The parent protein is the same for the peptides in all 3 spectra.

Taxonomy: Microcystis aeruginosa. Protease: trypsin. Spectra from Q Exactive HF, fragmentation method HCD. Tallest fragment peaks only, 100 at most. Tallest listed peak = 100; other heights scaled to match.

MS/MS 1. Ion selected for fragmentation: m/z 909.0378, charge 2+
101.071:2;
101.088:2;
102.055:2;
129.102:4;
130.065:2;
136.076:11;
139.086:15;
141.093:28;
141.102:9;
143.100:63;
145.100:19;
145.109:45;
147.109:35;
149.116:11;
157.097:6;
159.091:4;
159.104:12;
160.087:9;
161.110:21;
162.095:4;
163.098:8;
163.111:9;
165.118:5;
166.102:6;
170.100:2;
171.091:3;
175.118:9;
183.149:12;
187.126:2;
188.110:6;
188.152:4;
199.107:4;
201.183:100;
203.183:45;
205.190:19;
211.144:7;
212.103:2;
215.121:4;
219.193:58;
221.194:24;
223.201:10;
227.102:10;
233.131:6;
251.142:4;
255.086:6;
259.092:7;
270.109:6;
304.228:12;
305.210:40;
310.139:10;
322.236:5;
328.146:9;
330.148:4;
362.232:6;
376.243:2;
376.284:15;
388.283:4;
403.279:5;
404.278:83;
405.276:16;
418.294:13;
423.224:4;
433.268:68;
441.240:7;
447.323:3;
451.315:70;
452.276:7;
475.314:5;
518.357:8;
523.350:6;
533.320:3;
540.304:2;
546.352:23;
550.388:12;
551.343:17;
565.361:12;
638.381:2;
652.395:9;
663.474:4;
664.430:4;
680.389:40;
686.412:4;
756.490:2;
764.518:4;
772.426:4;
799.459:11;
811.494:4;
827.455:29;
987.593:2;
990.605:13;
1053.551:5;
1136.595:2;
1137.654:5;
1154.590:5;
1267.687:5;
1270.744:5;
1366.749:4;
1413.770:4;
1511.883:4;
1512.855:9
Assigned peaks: 451.315: y1 +K(+304.21), 550.388: y2 +V, 663.474: y3 +L, 764.518: y4 +T, 990.605: y6 +PE, 1137.654: y7 +F, 1413.770: y9 +FE, 404.278: b1 +(+304.21)-V, 551.343: b2 +F, 680.389: b3 +E, 827.455: b4 +F, 1053.551: b6 +PE, 1154.590: b7 +T, 1267.687: b8 +L, 1366.749: b9 +V, 1136.595: b7-H2O, 376.284: a1, 523.350: a2, 652.395: a3, 799.459: a4, 310.139: internal PET-H2O, 328.146: internal PET, 540.304: internal PETLV, 102.055: E immonium, 305.210: tag ion
Assignment: (+304.21)-VFEFPETLVK(+304.21)
Estimated confidence: 99%
Competing matches: none found

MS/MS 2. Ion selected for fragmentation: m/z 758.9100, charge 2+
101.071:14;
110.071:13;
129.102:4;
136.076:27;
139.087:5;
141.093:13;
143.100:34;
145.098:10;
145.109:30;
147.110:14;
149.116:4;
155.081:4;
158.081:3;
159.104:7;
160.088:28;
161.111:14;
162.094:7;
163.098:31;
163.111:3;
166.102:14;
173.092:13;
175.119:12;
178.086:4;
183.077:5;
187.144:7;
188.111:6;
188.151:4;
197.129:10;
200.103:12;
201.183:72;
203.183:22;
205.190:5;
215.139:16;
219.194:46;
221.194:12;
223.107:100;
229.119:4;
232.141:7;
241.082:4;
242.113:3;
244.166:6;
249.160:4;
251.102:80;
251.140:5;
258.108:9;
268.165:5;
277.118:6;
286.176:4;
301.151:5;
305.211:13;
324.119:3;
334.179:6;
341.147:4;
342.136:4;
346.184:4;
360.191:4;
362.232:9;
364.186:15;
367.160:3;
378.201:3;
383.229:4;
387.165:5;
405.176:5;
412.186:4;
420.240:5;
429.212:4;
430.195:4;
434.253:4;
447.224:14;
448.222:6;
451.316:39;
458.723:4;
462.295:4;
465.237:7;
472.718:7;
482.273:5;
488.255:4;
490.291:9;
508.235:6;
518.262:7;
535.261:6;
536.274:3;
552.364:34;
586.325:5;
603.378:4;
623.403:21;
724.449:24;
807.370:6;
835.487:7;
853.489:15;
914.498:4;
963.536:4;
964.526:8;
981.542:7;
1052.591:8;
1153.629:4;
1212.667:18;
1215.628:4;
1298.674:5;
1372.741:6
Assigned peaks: 451.316: y1 +K(+304.21), 552.364: y2 +T, 623.403: y3 +A, 724.449: y4 +T, 853.489: y5 +E, 981.542: y6 +Q, 1052.591: y7 +A, 1153.629: y8 +T, 251.102: b2 +SY, 364.186: b3 +L, 465.237: b4 +T, 536.274: b5 +A, 835.487: y5-H2O, 963.536: y6-H2O, 964.526: y6-NH3, 482.273: y6-H2O(2+), 447.224: b4-H2O, 518.262: b5-H2O, 223.107: a2, 268.165: internal LTA-H2O, 286.176: internal LTA, 301.151: internal TAQ, 360.191: internal YLT-H2O, 378.201: internal YLT, 430.195: internal TAQE, 101.071: Q immonium, 136.076: Y immonium, 305.211: tag ion
Assignment: SYLTAQETATK(+304.21)
Estimated confidence: 99%
Competing matches: none found

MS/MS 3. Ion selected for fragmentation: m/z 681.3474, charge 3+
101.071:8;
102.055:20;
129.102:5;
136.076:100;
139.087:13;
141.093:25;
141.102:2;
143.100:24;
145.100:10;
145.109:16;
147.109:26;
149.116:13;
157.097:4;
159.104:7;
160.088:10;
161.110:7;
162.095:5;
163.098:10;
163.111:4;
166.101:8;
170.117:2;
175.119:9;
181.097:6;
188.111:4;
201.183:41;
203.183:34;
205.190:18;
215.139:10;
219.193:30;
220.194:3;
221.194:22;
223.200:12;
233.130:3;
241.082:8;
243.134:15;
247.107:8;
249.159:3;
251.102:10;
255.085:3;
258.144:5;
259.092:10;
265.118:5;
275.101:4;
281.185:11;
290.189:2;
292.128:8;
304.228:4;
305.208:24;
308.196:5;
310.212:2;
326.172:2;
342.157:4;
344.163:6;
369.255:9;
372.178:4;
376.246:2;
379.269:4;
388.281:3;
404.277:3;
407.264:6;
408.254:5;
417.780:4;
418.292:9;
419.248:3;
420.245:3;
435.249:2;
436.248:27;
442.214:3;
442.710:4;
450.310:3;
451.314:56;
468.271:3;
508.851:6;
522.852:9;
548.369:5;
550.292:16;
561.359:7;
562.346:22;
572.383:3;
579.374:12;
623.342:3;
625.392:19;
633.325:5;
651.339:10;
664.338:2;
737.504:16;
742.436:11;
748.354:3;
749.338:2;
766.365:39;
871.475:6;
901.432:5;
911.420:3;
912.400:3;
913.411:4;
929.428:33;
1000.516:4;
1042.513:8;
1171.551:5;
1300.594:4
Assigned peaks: 451.314: y1 +K(+304.21), 579.374: y2 +Q, 290.189: y2(2+), 742.436: y3 +Y, 871.475: y4 +E, 1000.516: y5 +E, 436.248: b1 +(+304.21)-M, 550.292: b2 +N, 651.339: b3 +T, 766.365: b4 +N(+0.98), 929.428: b5 +Y, 1042.513: b6 +L, 1171.551: b7 +E, 1300.594: b8 +E, 561.359: y2-H2O, 562.346: y2-NH3, 633.325: b3-H2O, 748.354: b4-H2O, 749.338: b4-NH3, 911.420: b5-H2O, 912.400: b5-NH3, 408.254: a1, 623.342: a3, 901.432: a5, 101.071: Q immonium, 102.055: E immonium, 136.076: Y immonium, 305.208: tag ion
Assignment: (+304.21)-MNTN(+0.98)YLEEYQK(+304.21)
Estimated confidence: 99%
Competing matches: none found

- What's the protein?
  Thylakoid-associated protein (MAE_21600, B0JFX7).

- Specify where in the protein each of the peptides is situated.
  MNTNYLEEYQK (1-11), VFEFPETLVK (34-43), SYLTAQETATK (54-64).

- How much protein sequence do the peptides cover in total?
  Together they cover 32 out of 92 residues (35%).